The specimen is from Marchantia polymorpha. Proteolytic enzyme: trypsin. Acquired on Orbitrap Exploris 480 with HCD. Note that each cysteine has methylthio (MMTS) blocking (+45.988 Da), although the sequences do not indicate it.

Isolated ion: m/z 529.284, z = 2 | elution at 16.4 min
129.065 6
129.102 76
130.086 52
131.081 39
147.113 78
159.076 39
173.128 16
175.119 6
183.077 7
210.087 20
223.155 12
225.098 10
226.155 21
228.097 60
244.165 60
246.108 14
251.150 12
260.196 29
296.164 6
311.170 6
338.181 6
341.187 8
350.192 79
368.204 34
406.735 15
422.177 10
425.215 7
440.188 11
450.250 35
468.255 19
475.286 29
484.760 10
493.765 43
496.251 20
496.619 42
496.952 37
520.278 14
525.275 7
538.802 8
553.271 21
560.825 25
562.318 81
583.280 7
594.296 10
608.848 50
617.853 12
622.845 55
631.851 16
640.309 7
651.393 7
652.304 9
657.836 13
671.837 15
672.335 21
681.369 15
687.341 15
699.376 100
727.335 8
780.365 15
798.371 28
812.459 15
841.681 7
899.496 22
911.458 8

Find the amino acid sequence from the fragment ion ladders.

With m/z 529.284 and charge 2+, the precursor has a neutral mass of 1056.553 Da.

The y series goes from the C-terminus, and its starting value is water plus a proton (19.018):
y1 147.113: +128.095 = K
y2 260.196: +113.083 = L/I
y4 475.286: +215.090 = a gap, perhaps N + T, or Q + S
y5 562.318: +87.032 = S
y6 699.376: +137.058 = H
y7 812.459: +113.083 = L/I
y8 899.496: +87.037 = S
From the final y ion to the full peptide (MH+): 158.06 = a gap, perhaps A + S, or G + T

From a start of one proton (1.007), the b ions read from the N-terminal end:
b2 159.076: +158.069 = a gap, perhaps A + S, or G + T
b3 246.108: +87.032 = S
b5 496.251: +250.143 = a gap, perhaps H + L/I
b6 583.280: +87.029 = S
b8 798.371: +215.091 = a gap, perhaps N + T, or Q + S
b9 911.458: +113.087 = L/I
The gap from the last b ion to the whole peptide (MH+, less water) is 128.09, which corresponds to K

These singly charged ions give only part of the sequence: [158.069 Da]SLHS[215.091 Da]LK. L is written for L/I.

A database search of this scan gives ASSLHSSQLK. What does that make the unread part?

Gap 158.069 -> AS (158.069)
Gap 215.091 -> SQ (215.091)
Calculated mass 1056.556 Da; observed 1056.553 Da.

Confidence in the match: confident
Labelled peaks: {"y1": 147.113, "y2": 260.196, "y4": 475.286, "y5": 562.318, "y6": 699.376, "y6^2+": 350.192, "y7": 812.459, "y7^2+": 406.735, "y8": 899.496, "y8^2+": 450.250, "y9^2+": 493.765, "b2": 159.076, "b3": 246.108, "b5": 496.251, "b6": 583.280, "b8": 798.371, "b9": 911.458, "y1-H2O": 129.102, "y1-NH3": 130.086, "y6-H2O": 681.369, "y9-H2O^2+": 484.760, "b3-H2O": 228.097, "b7-H2O": 652.304, "b8-H2O": 780.365, "a2": 131.081, "a5": 468.255, "parent-H2O^2+": 520.278, "int(LH-CO)": 223.155, "int(HS)": 225.098, "int(LH)": 251.150, "int(SLH)": 338.181, "int(SSLH)": 425.215, "int(HSSQ)": 440.188}